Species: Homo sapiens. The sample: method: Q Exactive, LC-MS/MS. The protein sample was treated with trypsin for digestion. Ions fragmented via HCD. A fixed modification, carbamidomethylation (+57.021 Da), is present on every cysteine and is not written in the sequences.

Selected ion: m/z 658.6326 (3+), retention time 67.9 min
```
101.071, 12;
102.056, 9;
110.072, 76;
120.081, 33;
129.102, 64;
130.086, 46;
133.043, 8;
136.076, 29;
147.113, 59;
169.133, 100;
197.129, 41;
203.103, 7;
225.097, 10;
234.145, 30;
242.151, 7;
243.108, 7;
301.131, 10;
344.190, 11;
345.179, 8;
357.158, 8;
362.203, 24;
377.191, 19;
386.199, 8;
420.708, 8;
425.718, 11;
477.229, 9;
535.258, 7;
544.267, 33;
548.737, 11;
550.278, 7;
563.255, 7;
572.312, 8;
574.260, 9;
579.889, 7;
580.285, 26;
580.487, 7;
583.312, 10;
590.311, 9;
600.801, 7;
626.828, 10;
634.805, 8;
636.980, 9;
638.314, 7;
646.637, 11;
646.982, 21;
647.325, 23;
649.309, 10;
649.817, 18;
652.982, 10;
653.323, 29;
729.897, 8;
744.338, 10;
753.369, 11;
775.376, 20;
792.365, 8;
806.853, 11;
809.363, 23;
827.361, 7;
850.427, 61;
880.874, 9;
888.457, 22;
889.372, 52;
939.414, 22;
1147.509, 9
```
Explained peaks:
imm(Q)	101.071
imm(E)	102.056
imm(H)	110.072
y1-H2O	129.102
y1-NH3	130.086
imm(C(cam))	133.043
imm(Y)	136.076
y1	147.113
a2	169.133
b2	197.129
y2	234.145
NQ internal	243.108
y3-H2O	344.190
y3-NH3	345.179
b3	357.158
y3	362.203
y6²⁺	377.191
y7²⁺	425.718
y4	477.229
y5-H2O	572.312
y9²⁺	574.260
y5	590.311
y6	753.369
b13²⁺	806.853
y13²⁺	809.363
b7	827.361
y7	850.427
y14-NH3²⁺	880.874
y14²⁺	889.372
y9	1147.509
Best match: PVCNQVECHPYLN[Deamidated]QSK (confident)
Modified residues: deamidation on N13; Theoretical neutral mass: 1972.8771 Da; Error: -0.6 ppm; Intensity explained: 63%; From protein: Aldo-keto reductase family 1 member C4 (AKR1C4, P17516); Protein's organism: Homo sapiens; Order not shown by the fragments: P1-V2, N4-E7, C8-H9